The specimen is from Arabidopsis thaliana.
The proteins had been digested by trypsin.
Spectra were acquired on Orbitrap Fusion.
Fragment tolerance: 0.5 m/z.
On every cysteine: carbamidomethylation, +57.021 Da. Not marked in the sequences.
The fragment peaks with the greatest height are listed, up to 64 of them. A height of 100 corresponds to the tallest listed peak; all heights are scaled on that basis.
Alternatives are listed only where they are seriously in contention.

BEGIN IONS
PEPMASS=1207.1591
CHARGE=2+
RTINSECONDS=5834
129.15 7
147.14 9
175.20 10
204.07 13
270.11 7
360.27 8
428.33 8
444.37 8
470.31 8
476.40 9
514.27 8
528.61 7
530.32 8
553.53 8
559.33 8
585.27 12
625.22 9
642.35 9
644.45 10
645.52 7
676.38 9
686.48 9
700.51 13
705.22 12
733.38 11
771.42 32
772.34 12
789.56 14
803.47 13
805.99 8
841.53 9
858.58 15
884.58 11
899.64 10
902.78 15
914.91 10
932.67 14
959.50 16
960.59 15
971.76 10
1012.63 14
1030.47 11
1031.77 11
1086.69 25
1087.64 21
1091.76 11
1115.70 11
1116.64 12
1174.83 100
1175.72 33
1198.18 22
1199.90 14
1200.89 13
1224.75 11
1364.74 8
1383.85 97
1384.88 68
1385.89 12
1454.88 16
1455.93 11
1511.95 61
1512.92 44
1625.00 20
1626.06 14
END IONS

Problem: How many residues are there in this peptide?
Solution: Length: 23 residues.

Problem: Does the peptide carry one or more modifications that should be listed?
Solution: Negative.

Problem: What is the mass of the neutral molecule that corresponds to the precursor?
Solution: Taking the proton mass 1.00728 off the m/z and then multiplying by 2 gives 2412.304 Da.

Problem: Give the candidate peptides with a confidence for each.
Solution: FAVADATLLGAPVESLTLNQQVR, probability 0.99

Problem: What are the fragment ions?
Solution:
| m/z | ion |
|---|---|
| 175.20 | y1 |
| 530.32 | y4 |
| 644.45 | y5 |
| 858.58 | y7 |
| 971.76 | y8 |
| 1383.85 | y12 |
| 1454.88 | y13 |
| 1511.95 | y14 |
| 1625.00 | y15 |
| 676.38 | b7 |
| 789.56 | b8 |
| 959.50 | b10 |
| 841.53 | y7-NH3 |
| 771.42 | b8-H2O |
| 884.58 | b9-H2O |
| 1012.63 | b11-H2O |
| 476.40 | a5 |
| 1198.18 | parent-H2O++ |
| 772.34 | b8-H2O isotope |
| 1384.88 | y12 isotope |
| 1455.93 | y13 isotope |
| 1512.92 | y14 isotope |
| 1626.06 | y15 isotope |

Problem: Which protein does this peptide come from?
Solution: Inactive GDSL esterase/lipase-like protein 23 (GLL23, Q8W4H8), residues 112 to 134; the same sequence is also encoded elsewhere (other genes: 2).